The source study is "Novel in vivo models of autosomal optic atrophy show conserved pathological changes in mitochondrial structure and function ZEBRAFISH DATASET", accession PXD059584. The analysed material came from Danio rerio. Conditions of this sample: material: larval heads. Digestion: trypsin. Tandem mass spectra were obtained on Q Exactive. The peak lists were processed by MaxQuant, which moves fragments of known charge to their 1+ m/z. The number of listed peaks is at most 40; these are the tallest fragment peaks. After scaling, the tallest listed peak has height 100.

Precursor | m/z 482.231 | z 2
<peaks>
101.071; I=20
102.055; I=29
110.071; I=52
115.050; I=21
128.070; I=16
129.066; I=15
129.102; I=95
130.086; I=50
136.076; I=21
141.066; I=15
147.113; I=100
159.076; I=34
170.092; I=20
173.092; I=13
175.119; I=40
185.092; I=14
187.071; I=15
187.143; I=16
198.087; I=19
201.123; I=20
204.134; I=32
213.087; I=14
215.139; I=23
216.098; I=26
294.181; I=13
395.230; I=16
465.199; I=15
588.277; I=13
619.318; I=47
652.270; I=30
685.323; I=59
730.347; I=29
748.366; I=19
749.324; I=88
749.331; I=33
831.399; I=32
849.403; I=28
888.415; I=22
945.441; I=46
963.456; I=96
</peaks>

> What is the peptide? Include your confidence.
GGTESHTFK 99%

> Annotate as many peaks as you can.
102.055 E immonium; 110.071 H immonium; 115.050 b2; 129.102 y1-H2O; 130.086 y1-NH3; 147.113 y1; 198.087 b3-H2O; 216.098 b3; 294.181 y2; 395.230 y3; 619.318 y5; 652.270 b7-H2O; 730.347 y6-H2O; 748.366 y6; 831.399 y7-H2O; 849.403 y7; 888.415 y8-H2O; 963.456 precursor